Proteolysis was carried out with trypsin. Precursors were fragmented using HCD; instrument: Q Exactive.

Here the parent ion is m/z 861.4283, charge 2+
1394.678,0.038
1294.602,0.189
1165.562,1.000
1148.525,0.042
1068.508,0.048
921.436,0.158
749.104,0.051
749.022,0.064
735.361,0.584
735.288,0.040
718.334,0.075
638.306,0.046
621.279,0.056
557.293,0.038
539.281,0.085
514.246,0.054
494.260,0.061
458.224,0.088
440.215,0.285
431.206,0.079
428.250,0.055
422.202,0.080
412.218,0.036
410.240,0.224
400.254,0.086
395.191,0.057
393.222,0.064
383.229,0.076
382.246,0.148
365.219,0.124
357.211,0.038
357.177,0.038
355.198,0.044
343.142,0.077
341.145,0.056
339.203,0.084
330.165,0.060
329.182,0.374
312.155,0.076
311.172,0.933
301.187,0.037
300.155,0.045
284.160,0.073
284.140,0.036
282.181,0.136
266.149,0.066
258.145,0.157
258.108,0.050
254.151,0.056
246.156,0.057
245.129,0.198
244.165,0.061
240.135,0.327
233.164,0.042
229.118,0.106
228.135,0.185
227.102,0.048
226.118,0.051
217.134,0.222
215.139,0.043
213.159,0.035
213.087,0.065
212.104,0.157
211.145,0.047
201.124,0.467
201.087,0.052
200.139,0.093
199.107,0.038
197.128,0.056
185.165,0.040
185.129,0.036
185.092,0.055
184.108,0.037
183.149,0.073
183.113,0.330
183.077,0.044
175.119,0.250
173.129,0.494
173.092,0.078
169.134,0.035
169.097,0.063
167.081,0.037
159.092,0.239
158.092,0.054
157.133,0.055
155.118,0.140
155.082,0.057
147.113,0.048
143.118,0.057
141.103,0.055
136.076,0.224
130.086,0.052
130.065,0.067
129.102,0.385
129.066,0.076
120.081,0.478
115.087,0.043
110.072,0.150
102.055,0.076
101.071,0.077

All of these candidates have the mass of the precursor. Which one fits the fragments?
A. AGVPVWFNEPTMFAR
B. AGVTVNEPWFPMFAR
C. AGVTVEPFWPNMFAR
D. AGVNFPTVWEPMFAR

Answer: C, AGVTVEPFWPNMFAR. Matched b and y ions stand at 5 for A, 8 for B, 14 for C and 5 for D.

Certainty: 0.99
Fragment annotation:
a2	101.071
Imm-E	102.055
Imm-F	120.081
b2	129.066
y1-17	158.092
Imm-W	159.092
internal VT-28	173.129
y1	175.119
internal VT-18	183.113
internal PN-28	184.108
internal EP-28	199.107
a3	200.139
internal VT	201.124
internal PN	212.104
internal PF-28	217.134
internal EP	227.102
b3	228.135
internal VE	229.118
internal GVT-18	240.135
internal PF	245.129
y2	246.156
internal GVT	258.145
internal WP	284.140
a4	301.187
b4-18	311.172
internal TVE-18	312.155
b4	329.182
internal TVE	330.165
internal PNM	343.142
internal GVTV	357.211
y3	393.222
a5	400.254
b5-18	410.240
b5	428.250
internal PFW	431.206
b6-18	539.281
b6	557.293
y5-17	621.279
y5	638.306
y6-17	718.334
y6	735.361
y7	921.436
y8	1068.508
y9-17	1148.525
y9	1165.562
y10	1294.602